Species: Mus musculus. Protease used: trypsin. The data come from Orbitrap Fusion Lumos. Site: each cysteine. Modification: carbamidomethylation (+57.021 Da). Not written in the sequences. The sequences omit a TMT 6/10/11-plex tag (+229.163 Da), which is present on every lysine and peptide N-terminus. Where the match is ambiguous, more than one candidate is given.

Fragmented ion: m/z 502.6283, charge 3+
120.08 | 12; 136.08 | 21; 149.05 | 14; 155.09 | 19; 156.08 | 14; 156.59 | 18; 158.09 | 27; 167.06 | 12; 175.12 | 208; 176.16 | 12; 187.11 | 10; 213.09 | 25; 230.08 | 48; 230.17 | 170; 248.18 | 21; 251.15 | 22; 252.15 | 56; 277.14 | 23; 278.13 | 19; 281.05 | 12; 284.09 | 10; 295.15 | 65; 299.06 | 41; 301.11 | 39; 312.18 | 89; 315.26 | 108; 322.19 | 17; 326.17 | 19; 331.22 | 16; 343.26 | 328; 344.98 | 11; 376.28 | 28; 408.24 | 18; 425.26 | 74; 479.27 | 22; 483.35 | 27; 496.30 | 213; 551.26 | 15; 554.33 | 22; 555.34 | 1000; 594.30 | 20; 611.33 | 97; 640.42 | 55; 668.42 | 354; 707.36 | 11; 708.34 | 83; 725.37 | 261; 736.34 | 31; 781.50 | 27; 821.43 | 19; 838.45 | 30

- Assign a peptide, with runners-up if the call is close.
  LPDLINDALHR (confidence 99%)

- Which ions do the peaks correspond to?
  175.12 y1; 312.18 y2; 156.59 y2 2+; 425.26 y3; 496.30 y4; 611.33 y5; 725.37 y6; 838.45 y7; 343.26 b1; 555.34 b3; 668.42 b4; 781.50 b5; 158.09 y1-NH3; 295.15 y2-NH3; 408.24 y3-NH3; 479.27 y4-NH3; 594.30 y5-NH3; 707.36 y6-H2O; 708.34 y6-NH3; 821.43 y7-NH3; 315.26 a1; 640.42 a4; 213.09 int(PD); 230.08 int(ND); 251.15 int(LH); 301.11 int(NDA); 322.19 int(ALH); 326.17 int(PDL); 230.17 cleaved tag

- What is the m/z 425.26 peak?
  The peak at m/z 425.26 is y3: the last 3 residues (LHR), charge 1+.

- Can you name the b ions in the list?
  b1, b3, b4 and b5.